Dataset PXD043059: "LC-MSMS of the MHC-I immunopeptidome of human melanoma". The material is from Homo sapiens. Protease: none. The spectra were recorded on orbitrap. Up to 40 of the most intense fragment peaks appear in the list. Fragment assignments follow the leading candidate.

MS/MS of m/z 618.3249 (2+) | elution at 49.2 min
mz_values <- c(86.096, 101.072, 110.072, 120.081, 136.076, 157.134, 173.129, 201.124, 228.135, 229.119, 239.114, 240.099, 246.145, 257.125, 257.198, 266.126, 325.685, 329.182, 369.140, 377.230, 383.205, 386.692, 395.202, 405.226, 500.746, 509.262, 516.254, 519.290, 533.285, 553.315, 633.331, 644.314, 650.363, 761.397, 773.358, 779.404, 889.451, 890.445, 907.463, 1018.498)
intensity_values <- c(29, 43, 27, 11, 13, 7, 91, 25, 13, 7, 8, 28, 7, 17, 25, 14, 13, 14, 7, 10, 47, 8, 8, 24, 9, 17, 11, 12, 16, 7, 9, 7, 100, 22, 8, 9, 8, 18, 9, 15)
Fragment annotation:
246.145 y2 +QV
383.205 y3 +H
553.315 y5 +GI
650.363 y6 +P
325.685 y6++
779.404 y7 +E
907.463 y8 +Q
201.124 b2 +SL
329.182 b3 +Q
228.135 y2-H2O
229.119 y2-NH3
633.331 y6-NH3
761.397 y7-H2O
889.451 y8-H2O
890.445 y8-NH3
1018.498 y9-NH3
509.262 y9-H2O++
173.129 a2
257.125 internal QQ
266.126 internal HQ
405.226 internal PGIH
533.285 internal PGIHQ
86.096 Imm-L/I
101.072 Imm-Q
110.072 Imm-H
Best hit: SLQQEPGIHQV
Est. probability: 0.99
Other contenders: none
Formula: C53H86N16O18; Calculated monoisotopic mass: 1234.6306 Da; Precursor error: +3.8 ppm; Explained intensity: 78%; Cleavages seen: 7 of 10; Protein match: Serine/threonine-protein kinase 36 (STK36, Q9NRP7); Residues: 1259-1269; Observed mass: 1234.635 Da